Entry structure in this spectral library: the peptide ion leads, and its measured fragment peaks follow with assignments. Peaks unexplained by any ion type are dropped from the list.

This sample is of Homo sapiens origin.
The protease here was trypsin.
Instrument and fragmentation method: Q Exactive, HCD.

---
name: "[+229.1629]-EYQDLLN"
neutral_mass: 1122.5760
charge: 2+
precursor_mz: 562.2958
msms:
- [133.061, 0.181, "y(1)"]
- [136.076, 0.041, "imm. Y"]
- [229.118, 0.032, "y(2)-NH3"]
- [230.170, 0.120, "cleaved tag"]
- [246.145, 0.035, "y(2)"]
- [331.218, 0.028, "a(1)"]
- [359.213, 0.097, "b(1)"]
- [494.282, 0.023, "a(2)"]
- [504.267, 0.013, "b(2)-H2O"]
- [522.277, 0.115, "b(2)"]
- [622.341, 0.019, "a(3)"]
- [650.336, 0.076, "b(3)"]
- [748.337, 0.016, "b(4)-NH3"]
- [765.363, 1.000, "b(4)"]
- [850.452, 0.049, "a(5)"]
- [878.447, 0.134, "b(5)"]
- [991.529, 0.012, "b(6)"]
Reliability: secure, 99%

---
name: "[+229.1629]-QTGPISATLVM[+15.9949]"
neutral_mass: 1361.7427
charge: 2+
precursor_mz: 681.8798
msms:
- [166.053, 0.938, "y(1)"]
- [201.124, 0.210, "y(2)-CH4SO"]
- [215.139, 0.085, "internal TL"]
- [230.171, 0.193, "cleaved tag"]
- [265.122, 0.579, "y(2)"]
- [358.230, 0.222, "b(1)"]
- [459.278, 0.204, "b(2)"]
- [516.299, 0.780, "b(3)"]
- [698.442, 0.301, "a(5)"]
- [726.437, 1.000, "b(5)"]
- [795.458, 0.240, "b(6)-H2O"]
- [813.469, 0.444, "b(6)"]
- [866.495, 0.099, "b(7)-H2O"]
- [884.506, 0.419, "b(7)"]
- [941.529, 0.161, "y(10)-CH4SO"]
- [957.559, 0.084, "a(8)"]
- [967.543, 0.684, "b(8)-H2O"]
- [985.553, 0.421, "b(8)"]
- [1080.626, 0.094, "b(9)-H2O"]
- [1098.638, 0.097, "b(9)"]
Reliability: secure, 99%